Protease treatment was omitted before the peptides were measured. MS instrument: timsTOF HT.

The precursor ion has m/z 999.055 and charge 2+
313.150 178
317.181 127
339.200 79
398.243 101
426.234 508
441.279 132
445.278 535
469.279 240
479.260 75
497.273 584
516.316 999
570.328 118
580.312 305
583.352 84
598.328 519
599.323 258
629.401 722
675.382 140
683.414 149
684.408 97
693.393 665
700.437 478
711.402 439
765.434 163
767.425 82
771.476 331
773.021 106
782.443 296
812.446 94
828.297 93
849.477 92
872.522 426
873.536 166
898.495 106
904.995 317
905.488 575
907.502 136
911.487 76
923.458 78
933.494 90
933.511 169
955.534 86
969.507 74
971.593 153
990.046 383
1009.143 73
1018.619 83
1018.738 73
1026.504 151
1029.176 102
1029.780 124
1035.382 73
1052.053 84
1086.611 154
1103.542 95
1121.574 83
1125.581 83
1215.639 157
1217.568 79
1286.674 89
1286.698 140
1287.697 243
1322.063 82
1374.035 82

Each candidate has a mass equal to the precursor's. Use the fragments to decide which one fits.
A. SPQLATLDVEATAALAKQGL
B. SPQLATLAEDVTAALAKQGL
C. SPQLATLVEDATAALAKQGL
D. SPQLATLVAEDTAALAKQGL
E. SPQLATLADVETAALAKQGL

The peptide is SPQLATLAEDVTAALAKQGL (B). Matching the b and y ions to the spectrum gives 17 for A, 22 for B, 17 for C, 17 for D and 19 for E.

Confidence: secure
Annotation: 313.15 -> b3; 317.18 -> y3; 398.24 -> a4; 426.23 -> b4; 445.28 -> y4; 469.28 -> a5; 479.26 -> b5-H2O; 497.27 -> b5; 516.32 -> y5; 570.33 -> a6; 580.31 -> b6-H2O; 598.33 -> b6; 599.32 -> y12-H2O 2+; 629.40 -> y6; 683.41 -> y7-NH3; 693.39 -> b7-H2O; 700.44 -> y7; 711.40 -> b7; 771.48 -> y8; 782.44 -> b8; 872.52 -> y9; 898.50 -> y18-NH3 2+; 905.00 -> b18 2+; 905.49 -> b18 2+ M+1; 911.49 -> b9; 933.49 -> b19 2+; 955.53 -> y19 2+; 971.59 -> y10; 990.05 -> precursor-H2O 2+; 1026.50 -> b10; 1086.61 -> y11; 1125.58 -> b11; 1286.70 -> y13